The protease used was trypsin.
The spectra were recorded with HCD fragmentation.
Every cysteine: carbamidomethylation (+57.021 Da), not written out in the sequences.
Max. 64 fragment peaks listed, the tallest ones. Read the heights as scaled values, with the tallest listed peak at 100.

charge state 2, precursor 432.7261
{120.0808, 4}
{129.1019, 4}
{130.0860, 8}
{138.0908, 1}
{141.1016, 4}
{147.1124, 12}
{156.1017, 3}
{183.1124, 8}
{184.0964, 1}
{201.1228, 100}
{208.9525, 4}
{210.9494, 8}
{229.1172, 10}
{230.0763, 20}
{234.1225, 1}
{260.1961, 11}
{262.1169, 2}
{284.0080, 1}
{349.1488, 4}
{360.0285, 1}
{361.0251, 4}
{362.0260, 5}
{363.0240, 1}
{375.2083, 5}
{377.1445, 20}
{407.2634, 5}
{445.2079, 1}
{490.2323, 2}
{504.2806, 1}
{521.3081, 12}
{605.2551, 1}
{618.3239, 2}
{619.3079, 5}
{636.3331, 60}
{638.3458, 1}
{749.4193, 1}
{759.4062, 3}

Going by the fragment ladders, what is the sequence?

Precursor record: m/z 432.7261 | charge 2+ | neutral mass 863.438 Da.

The y ions, taken from the C-terminus, build up from water plus a proton (19.018):
y1 147.1124: +128.0946 = K
y2 260.1961: +113.0837 = L/I
y3 407.2634: +147.0673 = F
y4 521.3081: +114.0447 = N
y5 636.3331: +115.0250 = maybe D
y6 749.4193: +113.0862 = L/I
Taking the last y ion from MH+ leaves 115.03 = D

b ions, from the N-terminus, starting at a proton (1.007):
b2 229.1172: +228.1099 = a gap consistent with D + L/I, or E + V, or M + P
b ion 605.2551: +376.1379 = an open gap
Mass difference, last b ion to MH+ minus H2O: 241.18 = a gap consistent with K + L/I

These steps get as far as DL[gap 115.0250]NFLK, leaving the gaps open. Mass does not tell L from I, so L stands for either.

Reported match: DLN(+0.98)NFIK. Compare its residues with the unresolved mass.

115.0250: N(+0.98), 115.027 by calculation
Total: 863.439 Da calculated, 863.438 Da from the precursor.

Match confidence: very high
Peaks accounted for:
120.0808  F immonium
129.1019  y1-18
130.0860  y1-17
147.1124  y1
201.1228  a2
229.1172  b2
230.0763  internal-N(+0.98)N
234.1225  internal-NF-28
260.1961  y2
262.1169  internal-NF
375.2083  y6^2
377.1445  internal-N(+0.98)NF
407.2634  y3
504.2806  y4-17
521.3081  y4
605.2551  b5
619.3079  y5-17
636.3331  y5
749.4193  y6